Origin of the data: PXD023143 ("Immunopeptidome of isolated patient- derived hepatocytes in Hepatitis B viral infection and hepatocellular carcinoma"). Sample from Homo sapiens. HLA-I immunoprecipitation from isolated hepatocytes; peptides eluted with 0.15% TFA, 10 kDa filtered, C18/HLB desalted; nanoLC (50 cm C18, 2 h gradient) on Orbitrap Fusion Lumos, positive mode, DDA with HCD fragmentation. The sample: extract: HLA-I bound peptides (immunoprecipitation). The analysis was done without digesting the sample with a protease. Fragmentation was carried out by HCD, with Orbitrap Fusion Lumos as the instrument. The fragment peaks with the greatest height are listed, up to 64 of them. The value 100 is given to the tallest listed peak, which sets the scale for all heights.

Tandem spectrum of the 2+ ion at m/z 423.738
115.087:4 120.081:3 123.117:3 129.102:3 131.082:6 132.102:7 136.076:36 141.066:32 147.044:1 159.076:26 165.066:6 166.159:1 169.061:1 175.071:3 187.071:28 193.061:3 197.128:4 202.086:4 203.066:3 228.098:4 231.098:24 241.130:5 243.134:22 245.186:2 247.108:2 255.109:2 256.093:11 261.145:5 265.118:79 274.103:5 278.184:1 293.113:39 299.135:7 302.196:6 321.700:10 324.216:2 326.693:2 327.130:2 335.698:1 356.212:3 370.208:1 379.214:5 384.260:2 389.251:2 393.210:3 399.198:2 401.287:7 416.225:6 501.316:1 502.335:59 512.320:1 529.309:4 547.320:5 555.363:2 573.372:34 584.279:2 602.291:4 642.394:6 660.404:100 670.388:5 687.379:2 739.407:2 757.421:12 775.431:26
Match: ADSATRLL
Reliability: 99%
PTMs: none | Formula: C35H63N11O13 | Calculated monoisotopic mass: 845.4607 Da | Share of listed intensity explained: 52% | Cleavages seen: 7 of 7 | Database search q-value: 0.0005 | Source protein: Stomatin (STOM, P27105) | Protein's organism: Homo sapiens | Order not fixed by the main ion series: none
Peak identities: y1 = 132.102, y2 = 245.186, y3 = 401.287, y4 = 502.335, y5 = 573.372, y6 = 660.404, y7 = 775.431, b2 = 187.071, b3 = 274.103, b6 = 602.291, y3-17 = 384.260, y5-18 = 555.363, y5-18^2 = 278.184, y6-18 = 642.394, y6-18^2 = 321.700, y7-18 = 757.421, y7-18^2 = 379.214, b2-18 = 169.061, b3-18 = 256.093, b4-18 = 327.130, b6-18 = 584.279, a2 = 159.076, internal DS-28 = 175.071, internal DS = 203.066, internal SATR = 416.225